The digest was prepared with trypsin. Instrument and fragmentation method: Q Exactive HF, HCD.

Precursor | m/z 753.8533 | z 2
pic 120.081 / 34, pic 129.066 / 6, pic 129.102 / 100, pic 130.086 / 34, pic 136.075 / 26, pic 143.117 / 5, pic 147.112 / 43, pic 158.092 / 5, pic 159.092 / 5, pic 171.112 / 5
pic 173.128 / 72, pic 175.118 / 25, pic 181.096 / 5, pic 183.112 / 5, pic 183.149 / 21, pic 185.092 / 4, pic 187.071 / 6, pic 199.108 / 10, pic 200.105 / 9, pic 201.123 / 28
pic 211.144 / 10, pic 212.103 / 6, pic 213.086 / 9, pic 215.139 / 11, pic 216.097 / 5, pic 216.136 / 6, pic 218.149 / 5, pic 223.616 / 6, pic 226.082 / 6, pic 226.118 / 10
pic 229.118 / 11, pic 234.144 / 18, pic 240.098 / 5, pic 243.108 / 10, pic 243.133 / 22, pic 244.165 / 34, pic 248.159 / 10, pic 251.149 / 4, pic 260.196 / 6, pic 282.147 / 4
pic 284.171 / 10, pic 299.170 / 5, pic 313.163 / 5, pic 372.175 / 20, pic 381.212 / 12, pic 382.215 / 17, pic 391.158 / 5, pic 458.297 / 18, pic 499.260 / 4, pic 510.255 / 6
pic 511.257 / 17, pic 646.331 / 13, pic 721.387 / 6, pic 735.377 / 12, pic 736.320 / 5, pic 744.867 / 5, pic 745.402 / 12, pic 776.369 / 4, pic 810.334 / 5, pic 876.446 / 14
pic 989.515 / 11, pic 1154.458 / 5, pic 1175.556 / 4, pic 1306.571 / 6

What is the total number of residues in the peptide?
The peptide is 13 residues long.

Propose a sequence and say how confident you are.
* SLDDSTELFTNHK (very high)

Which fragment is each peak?
* 120.081 = imm(F)
* 129.102 = y1-H2O
* 130.086 = y1-NH3
* 147.112 = y1
* 173.128 = a2
* 183.112 = b2-H2O
* 201.123 = b2
* 284.171 = y2
* 499.260 = y4
* 646.331 = y5

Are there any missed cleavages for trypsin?
None were missed.

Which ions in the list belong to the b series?
b2.

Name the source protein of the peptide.
Protein PTHB1 (Bbs9, Q811G0), residues 854 to 866.

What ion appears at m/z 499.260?
Assignment for m/z 499.260: y4, i.e. the last 4 residues (TNHK), charge 1+.